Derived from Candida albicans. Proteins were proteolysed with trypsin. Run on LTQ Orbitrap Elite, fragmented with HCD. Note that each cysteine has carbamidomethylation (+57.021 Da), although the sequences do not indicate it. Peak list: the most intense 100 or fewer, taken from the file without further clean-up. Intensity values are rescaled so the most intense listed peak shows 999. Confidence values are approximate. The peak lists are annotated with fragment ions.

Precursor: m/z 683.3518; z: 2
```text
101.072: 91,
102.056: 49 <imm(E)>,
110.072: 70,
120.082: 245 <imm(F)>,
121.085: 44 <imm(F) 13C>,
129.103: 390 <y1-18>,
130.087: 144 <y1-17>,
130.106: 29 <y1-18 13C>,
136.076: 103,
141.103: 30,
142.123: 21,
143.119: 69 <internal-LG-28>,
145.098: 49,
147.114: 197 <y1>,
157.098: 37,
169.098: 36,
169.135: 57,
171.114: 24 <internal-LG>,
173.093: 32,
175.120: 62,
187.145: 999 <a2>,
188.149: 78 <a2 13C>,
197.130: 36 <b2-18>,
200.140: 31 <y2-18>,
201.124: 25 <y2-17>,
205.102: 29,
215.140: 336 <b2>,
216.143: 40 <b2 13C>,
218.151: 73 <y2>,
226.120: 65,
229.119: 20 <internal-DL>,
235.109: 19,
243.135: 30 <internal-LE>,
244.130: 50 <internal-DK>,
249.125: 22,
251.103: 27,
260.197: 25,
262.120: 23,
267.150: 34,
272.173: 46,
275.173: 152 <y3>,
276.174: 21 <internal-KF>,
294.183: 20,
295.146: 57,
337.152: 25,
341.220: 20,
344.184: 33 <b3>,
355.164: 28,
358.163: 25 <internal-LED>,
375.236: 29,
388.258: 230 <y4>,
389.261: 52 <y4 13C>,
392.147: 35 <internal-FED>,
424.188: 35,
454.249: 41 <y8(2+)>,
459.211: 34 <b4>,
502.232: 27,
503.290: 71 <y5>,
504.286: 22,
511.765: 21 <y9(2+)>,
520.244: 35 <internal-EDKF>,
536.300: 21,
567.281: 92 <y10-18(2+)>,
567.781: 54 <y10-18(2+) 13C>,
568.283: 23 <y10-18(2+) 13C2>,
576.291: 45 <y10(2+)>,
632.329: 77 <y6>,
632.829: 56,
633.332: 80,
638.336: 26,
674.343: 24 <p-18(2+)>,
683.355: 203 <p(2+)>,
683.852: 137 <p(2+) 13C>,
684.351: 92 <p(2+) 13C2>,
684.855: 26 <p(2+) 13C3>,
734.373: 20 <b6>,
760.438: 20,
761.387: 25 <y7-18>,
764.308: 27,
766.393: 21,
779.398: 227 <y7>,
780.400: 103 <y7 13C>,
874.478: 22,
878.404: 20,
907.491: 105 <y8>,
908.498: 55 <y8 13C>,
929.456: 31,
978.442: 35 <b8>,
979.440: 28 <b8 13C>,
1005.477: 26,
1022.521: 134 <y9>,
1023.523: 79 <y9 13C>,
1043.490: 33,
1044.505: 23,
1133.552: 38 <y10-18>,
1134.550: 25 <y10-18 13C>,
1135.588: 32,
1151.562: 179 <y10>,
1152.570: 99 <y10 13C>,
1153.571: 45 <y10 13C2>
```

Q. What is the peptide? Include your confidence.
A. TLEDKFEDLGAK
Match confidence: near certain, 99%
Alternative assignments: none

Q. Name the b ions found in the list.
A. b2, b3, b4, b6 and b8.

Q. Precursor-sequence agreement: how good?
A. The deviation from the calculated m/z of 683.3485 is +4.9 ppm.